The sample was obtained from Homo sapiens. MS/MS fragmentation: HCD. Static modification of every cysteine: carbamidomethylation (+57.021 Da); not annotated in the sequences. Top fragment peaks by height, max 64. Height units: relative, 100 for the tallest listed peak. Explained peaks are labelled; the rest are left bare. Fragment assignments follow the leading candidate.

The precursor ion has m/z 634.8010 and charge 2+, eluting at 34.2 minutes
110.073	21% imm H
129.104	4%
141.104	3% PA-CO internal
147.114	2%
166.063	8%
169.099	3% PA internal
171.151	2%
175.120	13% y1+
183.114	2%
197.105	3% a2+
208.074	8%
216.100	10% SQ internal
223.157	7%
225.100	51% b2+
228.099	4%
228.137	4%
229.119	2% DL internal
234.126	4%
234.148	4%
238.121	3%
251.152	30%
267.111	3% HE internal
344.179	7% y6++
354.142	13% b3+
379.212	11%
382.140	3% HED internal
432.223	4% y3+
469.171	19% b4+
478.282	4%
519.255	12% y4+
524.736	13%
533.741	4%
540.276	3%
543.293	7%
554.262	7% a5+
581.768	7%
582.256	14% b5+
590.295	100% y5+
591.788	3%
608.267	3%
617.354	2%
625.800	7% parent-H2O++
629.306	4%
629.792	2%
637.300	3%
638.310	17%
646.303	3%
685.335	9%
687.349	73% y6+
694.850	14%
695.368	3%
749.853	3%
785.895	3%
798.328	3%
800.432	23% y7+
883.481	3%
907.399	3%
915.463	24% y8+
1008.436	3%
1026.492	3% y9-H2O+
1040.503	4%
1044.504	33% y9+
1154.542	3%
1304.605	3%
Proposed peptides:
1) SHEDLPASQER (confidence 99%)
Modifications: none; Precursor error: +6.4 ppm; Explained intensity: 67%; Cleavages seen: 8 of 10; Protein's organism: Homo sapiens; Measured neutral mass: 1267.587 Da